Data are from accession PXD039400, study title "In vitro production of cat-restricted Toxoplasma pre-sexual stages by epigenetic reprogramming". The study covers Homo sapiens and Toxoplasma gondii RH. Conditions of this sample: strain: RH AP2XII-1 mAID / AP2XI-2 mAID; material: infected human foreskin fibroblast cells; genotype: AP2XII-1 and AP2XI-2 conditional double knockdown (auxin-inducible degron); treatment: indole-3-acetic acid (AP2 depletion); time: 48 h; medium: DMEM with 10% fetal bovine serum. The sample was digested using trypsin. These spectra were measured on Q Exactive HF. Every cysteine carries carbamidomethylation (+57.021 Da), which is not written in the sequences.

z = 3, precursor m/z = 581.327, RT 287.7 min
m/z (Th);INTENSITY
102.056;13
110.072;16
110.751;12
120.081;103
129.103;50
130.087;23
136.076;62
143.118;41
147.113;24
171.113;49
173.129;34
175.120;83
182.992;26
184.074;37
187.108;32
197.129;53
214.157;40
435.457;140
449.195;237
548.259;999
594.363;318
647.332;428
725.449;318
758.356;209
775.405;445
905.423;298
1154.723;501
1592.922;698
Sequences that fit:
  QIVLTGILEQVVNCR - 90%
Modified residues: only the fixed ones; Formula: C75H132N22O23S; Calculated monoisotopic mass: 1740.9556 Da; Intensity explained: 42%; Source protein: Vacuolar protein sorting-associated protein 35 (VPS35, Q96QK1); Protein positions: 240-254; Measured neutral mass: 1740.959 Da; Order not fixed by the main ion series: Q1-Q10, N13-C14
Peak labels:
E immonium: 102.06
internal GI-CO: 143.12
internal GI: 171.11
y1: 175.12
a2: 214.16
y3: 449.20
y4: 548.26
b6-H2O: 594.36
y5: 647.33